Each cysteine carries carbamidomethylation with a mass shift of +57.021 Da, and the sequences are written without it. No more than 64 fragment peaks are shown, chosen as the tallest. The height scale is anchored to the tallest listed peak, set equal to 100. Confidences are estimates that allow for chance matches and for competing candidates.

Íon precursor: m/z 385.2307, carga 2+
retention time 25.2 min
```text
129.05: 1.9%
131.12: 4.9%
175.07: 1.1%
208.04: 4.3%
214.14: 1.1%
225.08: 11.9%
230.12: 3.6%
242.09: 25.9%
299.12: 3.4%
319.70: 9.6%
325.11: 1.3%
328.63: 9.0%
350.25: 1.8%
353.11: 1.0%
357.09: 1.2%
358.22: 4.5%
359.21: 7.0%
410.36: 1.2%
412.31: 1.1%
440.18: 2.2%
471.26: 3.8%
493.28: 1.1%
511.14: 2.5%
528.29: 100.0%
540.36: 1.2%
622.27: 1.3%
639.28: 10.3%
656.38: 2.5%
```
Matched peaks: 225.08: b2-17, 230.12: y2, 242.09: b2, 299.12: b3, 319.70: b6^2 or y6-18^2, 328.63: y6^2, 358.22: y3, 471.26: y4, 528.29: y5, 540.36: b5, 639.28: y6-17, 656.38: y6
Best candidate: LQGLKPN
Certainty: 0.99
Chemical formula: C34H60N10O10
Theoretical neutral mass: 768.4494 Da
Precursor mass error: -3.3 ppm
Matched intensity: 84%
Backbone bonds with an ion: 5 of 6
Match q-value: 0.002
Measured neutral mass: 768.447 Da
Stretches of unproven order: P6-N7

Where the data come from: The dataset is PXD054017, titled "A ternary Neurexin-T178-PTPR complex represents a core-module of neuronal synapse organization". Species in the dataset: Mus musculus and Rattus norvegicus. Sample details: material: brain membrane fraction; treatment: affinity purification with anti-NRX1-3; method: Orbitrap Elite, CID top10. Proteolysis was carried out with trypsin. Fragmentation was carried out by CID. Expect fragment mass errors of up to 0.5 m/z.